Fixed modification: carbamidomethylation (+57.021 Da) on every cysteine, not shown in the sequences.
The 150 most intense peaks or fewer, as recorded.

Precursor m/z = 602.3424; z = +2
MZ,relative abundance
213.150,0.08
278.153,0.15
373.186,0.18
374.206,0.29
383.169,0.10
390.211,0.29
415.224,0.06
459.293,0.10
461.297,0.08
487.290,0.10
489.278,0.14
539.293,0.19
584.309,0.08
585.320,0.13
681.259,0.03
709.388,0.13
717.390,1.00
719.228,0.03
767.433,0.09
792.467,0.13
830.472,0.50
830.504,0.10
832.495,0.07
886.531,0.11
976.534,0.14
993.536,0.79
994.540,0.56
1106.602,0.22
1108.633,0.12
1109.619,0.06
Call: PLYLDLVASGR
Confidence in the match: 0.90
Other candidates: PLYIDLVASGR (0.10)
Mass alone cannot separate the I and L versions.
PTMs: none; Elemental formula: C55H90N14O16; Intensity explained: 67%; Backbone bonds with an ion: 5 of 10; Neutral mass: 1202.670 Da
Assignments (best match): 373.186 = y4-NH3, 374.206 = b3, 390.211 = y4, 459.293 = a4, 487.290 = b4, 489.278 = y5, 584.309 = b5-H2O, 717.390 = y7, 830.472 = y8, 993.536 = y9, 994.540 = y9 iso1

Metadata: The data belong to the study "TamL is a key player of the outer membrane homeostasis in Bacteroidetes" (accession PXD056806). organism=Flavobacterium johnsoniae. The sample: medium: CYE medium. The peptides result from digestion with trypsin. MS used: timsTOF Pro.